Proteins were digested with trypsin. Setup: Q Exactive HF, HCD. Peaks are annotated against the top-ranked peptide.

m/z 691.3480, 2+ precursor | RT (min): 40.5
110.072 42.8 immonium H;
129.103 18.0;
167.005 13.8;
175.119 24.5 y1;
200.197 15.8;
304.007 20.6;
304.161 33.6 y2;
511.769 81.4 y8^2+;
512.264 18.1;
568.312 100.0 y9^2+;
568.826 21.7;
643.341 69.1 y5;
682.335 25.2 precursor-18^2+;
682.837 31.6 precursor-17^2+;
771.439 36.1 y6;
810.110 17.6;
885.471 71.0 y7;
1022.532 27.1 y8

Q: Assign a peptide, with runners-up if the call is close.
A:
1) MDIHNKPIEER - 99%

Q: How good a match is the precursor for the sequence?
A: The m/z calculates to 691.3483, so the error is -0.4 ppm.

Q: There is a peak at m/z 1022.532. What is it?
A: m/z 1022.532 corresponds to y8, i.e. the last 8 residues (HNKPIEER), charge 1+.

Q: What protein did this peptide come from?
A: Carboxysome shell carbonic anhydrase (JAZ07_23615, A0A9E4T7R7, Candidatus Thiodiazotropha), residues 1 to 11.

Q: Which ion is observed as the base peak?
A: That peak, m/z 568.312, is y9^2+: the last 9 residues (IHNKPIEER), charge 2+.